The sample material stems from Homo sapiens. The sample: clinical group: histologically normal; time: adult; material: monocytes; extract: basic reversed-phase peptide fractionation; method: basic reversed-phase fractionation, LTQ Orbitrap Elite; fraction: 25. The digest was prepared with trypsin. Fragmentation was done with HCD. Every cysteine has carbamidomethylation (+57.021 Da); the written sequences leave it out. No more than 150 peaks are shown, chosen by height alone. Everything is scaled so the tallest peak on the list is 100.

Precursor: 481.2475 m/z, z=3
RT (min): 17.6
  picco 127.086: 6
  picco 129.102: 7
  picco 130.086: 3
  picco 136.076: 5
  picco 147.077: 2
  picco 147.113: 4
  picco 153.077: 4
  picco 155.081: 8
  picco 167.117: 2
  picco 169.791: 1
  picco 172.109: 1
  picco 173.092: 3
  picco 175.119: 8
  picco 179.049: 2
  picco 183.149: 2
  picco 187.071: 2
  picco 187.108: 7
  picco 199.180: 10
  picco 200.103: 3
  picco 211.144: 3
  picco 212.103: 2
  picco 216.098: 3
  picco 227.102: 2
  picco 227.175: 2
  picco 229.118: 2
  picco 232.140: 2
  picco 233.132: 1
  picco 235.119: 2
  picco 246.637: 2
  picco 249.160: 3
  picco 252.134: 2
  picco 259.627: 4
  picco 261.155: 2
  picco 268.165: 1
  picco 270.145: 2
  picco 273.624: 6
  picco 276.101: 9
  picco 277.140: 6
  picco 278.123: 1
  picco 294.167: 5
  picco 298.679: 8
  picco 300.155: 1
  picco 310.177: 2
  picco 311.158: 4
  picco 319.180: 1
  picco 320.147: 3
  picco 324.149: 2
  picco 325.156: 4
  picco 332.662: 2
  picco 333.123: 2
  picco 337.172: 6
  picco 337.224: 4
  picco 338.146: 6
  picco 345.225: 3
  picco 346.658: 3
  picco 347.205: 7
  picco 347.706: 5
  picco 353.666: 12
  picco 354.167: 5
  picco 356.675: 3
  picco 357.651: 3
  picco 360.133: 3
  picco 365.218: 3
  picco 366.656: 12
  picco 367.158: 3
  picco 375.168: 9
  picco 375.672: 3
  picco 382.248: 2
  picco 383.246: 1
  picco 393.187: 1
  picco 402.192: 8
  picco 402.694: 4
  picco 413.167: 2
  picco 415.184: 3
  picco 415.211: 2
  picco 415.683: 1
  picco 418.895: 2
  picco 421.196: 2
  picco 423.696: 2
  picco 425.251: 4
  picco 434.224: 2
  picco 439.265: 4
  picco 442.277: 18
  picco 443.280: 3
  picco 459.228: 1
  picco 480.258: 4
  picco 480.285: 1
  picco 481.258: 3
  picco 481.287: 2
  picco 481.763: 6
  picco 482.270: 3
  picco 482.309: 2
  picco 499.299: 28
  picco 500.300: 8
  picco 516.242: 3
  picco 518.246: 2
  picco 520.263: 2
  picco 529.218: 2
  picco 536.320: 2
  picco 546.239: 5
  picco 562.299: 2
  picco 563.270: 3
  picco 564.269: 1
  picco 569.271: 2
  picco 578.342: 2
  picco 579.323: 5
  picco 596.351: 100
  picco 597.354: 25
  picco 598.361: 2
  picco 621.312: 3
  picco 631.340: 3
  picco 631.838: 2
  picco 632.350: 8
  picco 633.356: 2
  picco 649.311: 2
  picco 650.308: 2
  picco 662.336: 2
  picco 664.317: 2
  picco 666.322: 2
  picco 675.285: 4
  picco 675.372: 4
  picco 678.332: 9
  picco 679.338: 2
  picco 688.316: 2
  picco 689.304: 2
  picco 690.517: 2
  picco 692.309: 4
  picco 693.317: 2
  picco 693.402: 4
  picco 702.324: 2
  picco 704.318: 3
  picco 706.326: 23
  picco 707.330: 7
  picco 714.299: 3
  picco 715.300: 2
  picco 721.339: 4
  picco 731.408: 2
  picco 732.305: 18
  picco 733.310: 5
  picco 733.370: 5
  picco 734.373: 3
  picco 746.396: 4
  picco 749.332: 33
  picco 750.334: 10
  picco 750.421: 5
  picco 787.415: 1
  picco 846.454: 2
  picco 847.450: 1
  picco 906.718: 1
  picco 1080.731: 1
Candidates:
- (carb)-HRPEEGPPGPLGR (prob. 99%)
PTMs: carbamylation on the N-terminus
Molecular formula: C61H96N22O19
Theoretical neutral mass: 1440.7222 Da
Precursor mass error: -1.1 ppm
Cleavages seen: 12 of 12
Protein's organism: Homo sapiens
Observed mass: 1440.721 Da
Residues the ladder does not order: none
Peak annotations: [(175.119, "y1 +R"), (232.140, "y2 +G"), (345.225, "y3 +L"), (442.277, "y4 +P"), (499.299, "y5 +G"), (596.351, "y6 +P"), (298.679, "y6 2+"), (693.402, "y7 +P"), (347.205, "y7 2+"), (750.421, "y8 +G"), (631.340, "y12 2+"), (337.172, "b2 +(carb)-HR"), (434.224, "b3 +P"), (563.270, "b4 +E"), (692.309, "b5 +E"), (346.658, "b5 2+"), (749.332, "b6 +G"), (375.168, "b6 2+"), (423.696, "b7 2+ +P"), (425.251, "y4-NH3"), (579.323, "y6-NH3"), (320.147, "b2-NH3"), (546.239, "b4-NH3"), (273.624, "b4-NH3 2+"), (675.285, "b5-NH3"), (338.146, "b5-NH3 2+"), (732.305, "b6-NH3"), (366.656, "b6-NH3 2+"), (415.184, "b7-NH3 2+"), (153.077, "a1"), (664.317, "a5"), (721.339, "a6"), (127.086, "int. GP-CO"), (155.081, "int. GP"), (183.149, "int. PL-CO"), (187.071, "int. EG"), (211.144, "int. PL"), (227.102, "int. PE"), (252.134, "int. GPP"), (268.165, "int. GPL"), (365.218, "int. PGPL"), (413.167, "int. PEEG"), (347.706, "y7 2+ iso1"), (367.158, "b6-NH3 2+ iso1"), (375.672, "b6 2+ iso1"), (415.683, "b7-NH3 2+ iso1"), (443.280, "y4 iso1"), (500.300, "y5 iso1"), (564.269, "b4 iso1"), (597.354, "y6 iso1"), (598.361, "y6 iso2"), (631.838, "y12 2+ iso1"), (693.317, "b5 iso1"), (733.310, "b6-NH3 iso1"), (750.334, "b6 iso1")]